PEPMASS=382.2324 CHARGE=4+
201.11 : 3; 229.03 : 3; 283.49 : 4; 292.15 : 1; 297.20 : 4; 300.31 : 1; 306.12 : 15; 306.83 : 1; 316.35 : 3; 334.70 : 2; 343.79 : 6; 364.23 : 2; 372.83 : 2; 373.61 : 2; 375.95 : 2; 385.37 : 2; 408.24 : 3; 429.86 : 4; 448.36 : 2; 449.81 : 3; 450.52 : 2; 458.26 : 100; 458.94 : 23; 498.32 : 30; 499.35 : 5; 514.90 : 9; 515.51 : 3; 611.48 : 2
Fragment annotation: 316.35 (y6++), 372.83 (y7++), 429.86 (y8++), 458.26 (y9++), 514.90 (y10++), 498.32 (b4), 611.48 (b5), 306.12 (y9+++ or b5++), 499.35 (b4 M+1)
Match: RLDLIGNLVDAAKK
How sure: strong
Formula: C67H120N20O20
Precursor error: +1.1 ppm
Explained intensity: 71%
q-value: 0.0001
Residues whose order the peaks leave open: R1-L4, V9-K14

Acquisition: Species in the dataset: Bathymodiolus thermophilus and Bathymodiolus azoricus. Recorded for this sample: material: gill tissue. Cleavage enzyme: trypsin. The fragment scans are low resolution (about ±0.5 m/z).